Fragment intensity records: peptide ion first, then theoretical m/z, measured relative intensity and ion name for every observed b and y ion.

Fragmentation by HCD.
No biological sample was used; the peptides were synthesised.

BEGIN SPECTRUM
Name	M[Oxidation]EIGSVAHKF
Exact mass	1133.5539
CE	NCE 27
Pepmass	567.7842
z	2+
m/z	intensité	attribution
987.53	83	y9+
858.48	572	y8+
841.39	95	b8+
745.40	999	y7+
704.33	41	b7+
688.38	139	y6+
633.29	22	b6+
601.35	99	y5+
534.22	25	b5+
502.28	171	y4+
485.24	257	b9++
447.19	50	b4+
431.24	207	y3+
429.75	103	y8++
421.20	8	b8++
390.17	757	b3+
373.20	12	y7++
344.69	5	y6++
294.18	322	y2+
277.09	683	b2+
166.09	32	y1+
END SPECTRUM

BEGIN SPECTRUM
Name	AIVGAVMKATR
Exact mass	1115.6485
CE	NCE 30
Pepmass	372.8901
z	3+
m/z	intensité	attribution
833.47	329	y8+
776.44	110	y7+
705.41	259	y6+
642.36	38	b7+
606.34	819	y5+
523.31	11	y10++
475.30	517	y4+
466.77	666	y9++
417.24	999	y8++
388.73	250	y7++
353.21	257	y6++
347.20	309	y3+
341.22	11	b4+
303.67	137	y5++
276.17	53	y2+
238.15	33	y4++
185.13	252	b2+
175.12	347	y1+
END SPECTRUM

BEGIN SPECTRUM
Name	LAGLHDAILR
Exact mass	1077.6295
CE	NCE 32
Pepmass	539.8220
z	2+
m/z	intensité	attribution
965.55	124	y9+
904.53	33	b9+
894.52	456	y8+
837.49	61	y7+
791.44	78	b8+
724.41	892	y6+
678.36	61	b7+
607.32	80	b6+
587.35	689	y5+
492.29	91	b5+
483.28	999	y9++
472.32	329	y4+
452.77	6	b9++
447.76	783	y8++
419.25	167	y7++
401.29	58	y3+
362.71	941	y6++
355.23	36	b4+
288.20	57	y2+
242.15	519	b3+
185.13	211	b2+
175.12	195	y1+
END SPECTRUM

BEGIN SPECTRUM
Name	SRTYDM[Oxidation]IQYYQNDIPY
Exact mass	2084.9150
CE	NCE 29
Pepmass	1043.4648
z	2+
m/z	intensité	attribution
1807.80	41	b14+
1694.71	93	b13+
1465.64	20	b11+
1337.58	65	b10+
1174.52	120	b9+
1011.46	137	b8+
883.40	69	b7+
847.86	21	b13++
790.35	4	b12++
770.31	34	b6+
733.32	9	b11++
669.30	13	b10++
623.28	91	b5+
587.76	35	b9++
508.25	13	b4+
506.23	26	b8++
392.22	19	y3+
345.19	6	b3+
279.13	999	y2+
244.14	11	b2+
182.08	11	y1+
END SPECTRUM

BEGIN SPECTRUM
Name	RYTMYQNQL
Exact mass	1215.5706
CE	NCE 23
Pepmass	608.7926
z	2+
m/z	intensité	attribution
1085.48	188	b8+
957.42	429	b7+
843.38	999	b6+
715.32	570	b5+
552.26	564	b4+
543.25	679	b8++
502.26	56	y4+
479.22	338	b7++
422.19	87	b6++
421.22	60	b3+
374.20	127	y3+
358.17	48	b5++
320.17	83	b2+
260.16	126	y2+
132.10	58	y1+
END SPECTRUM